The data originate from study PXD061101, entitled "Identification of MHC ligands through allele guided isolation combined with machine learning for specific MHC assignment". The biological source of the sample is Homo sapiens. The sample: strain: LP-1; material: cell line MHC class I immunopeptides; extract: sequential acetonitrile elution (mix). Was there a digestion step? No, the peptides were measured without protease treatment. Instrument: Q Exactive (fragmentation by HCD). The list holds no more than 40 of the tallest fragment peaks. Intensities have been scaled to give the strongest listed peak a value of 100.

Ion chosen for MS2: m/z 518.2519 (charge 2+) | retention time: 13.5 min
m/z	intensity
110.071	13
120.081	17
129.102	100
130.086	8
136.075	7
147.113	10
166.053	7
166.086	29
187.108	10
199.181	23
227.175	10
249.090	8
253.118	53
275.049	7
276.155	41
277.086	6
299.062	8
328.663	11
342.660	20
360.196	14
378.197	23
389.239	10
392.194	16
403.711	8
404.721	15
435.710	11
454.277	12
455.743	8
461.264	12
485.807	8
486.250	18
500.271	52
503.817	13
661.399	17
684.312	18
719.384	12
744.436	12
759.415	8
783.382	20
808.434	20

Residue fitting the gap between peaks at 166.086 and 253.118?
Measured gap 87.032 versus residue mass 87.032: a match to serine (S).

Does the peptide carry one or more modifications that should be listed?
Yes. The peptide carries the following: oxidation on M1.

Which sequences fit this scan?
M(+15.99)EAKHAVSF
Match confidence: 99%

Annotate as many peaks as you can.
253.118 y2+, 166.086 y1+, 342.660 b6++, 783.382 b7+, 486.250 precursor-CH4SO++, 684.312 b6+, 120.081 Imm-F, 392.194 b7++, 110.071 Imm-H, 719.384 b7-CH4SO+, 435.710 b8++, 249.090 a2+, 759.415 y7+, 277.086 b2+

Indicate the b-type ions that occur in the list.
b2, b6, b7 and b8.

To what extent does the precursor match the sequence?
m/z calculated: 518.2500. Resulting error: +3.6 ppm.

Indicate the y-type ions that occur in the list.
y1, y2 and y7.